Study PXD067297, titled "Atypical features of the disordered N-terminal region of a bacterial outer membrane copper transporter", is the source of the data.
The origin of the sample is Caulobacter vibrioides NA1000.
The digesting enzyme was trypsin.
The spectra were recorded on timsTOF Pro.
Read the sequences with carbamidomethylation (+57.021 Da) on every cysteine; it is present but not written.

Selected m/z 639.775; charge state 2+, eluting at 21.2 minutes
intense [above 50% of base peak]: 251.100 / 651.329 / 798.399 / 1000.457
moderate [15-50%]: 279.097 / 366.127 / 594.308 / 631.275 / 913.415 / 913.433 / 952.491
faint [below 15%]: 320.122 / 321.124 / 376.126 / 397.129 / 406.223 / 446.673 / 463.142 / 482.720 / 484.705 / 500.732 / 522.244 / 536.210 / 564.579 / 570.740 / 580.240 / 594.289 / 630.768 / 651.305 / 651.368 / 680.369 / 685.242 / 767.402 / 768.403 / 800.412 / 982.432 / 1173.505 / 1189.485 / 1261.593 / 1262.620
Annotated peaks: y4 at 406.223 | y6 at 594.308 | y7 at 651.329 | y8 at 798.399 | y9 at 913.433 | y10 at 1000.457 | y10^2+ at 500.732 | b2 at 279.097 | b3 at 366.127 | b6 at 685.242 | b4-H2O at 463.142 | a2 at 251.100 | parent-H2O^2+ at 630.768 | DFG internal at 320.122
Possible sequences:
* DYSDFGSTTTGK (prob. 0.99)
Intensity explained: 63%; Residues whose order the peaks leave open: D1-Y2, S7-T8, T9-K12